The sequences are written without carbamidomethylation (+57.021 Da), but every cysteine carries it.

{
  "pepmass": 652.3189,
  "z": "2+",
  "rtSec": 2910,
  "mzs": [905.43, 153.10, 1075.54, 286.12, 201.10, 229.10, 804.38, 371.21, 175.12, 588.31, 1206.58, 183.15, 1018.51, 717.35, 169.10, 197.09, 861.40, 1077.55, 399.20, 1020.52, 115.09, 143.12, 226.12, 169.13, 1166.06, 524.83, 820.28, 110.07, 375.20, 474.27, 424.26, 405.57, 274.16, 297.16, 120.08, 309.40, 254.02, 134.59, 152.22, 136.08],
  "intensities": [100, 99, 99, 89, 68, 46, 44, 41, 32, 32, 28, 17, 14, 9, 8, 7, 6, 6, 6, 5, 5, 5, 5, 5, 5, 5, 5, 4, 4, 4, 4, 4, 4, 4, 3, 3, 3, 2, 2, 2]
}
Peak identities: 175.12 y_1, 375.20 y_3, 474.27 y_4, 588.31 y_5, 717.35 y_6, 804.38 y_7, 905.43 y_8, 1018.51 y_9, 1075.54 y_10, 1206.58 y_11, 229.10 b_2, 286.12 b_3, 399.20 b_4, 201.10 a_2, 371.21 a_4
Top candidate: PMGITSENVAER
Assignment confidence: 99%
Molecular formula: C53H90N16O20S
Monoisotopic mass: 1302.6238 Da
Matched intensity: 74%
Bond coverage: 10 of 11
Source protein: 3-ketoacyl-CoA thiolase, peroxisomal (ACAA1, P09110)
Organism: Homo sapiens
Observed mass: 1302.623 Da
Order not fixed by the main ion series: A10-E11

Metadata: The sample was taken from Homo sapiens. Ion dissociation was performed by HCD.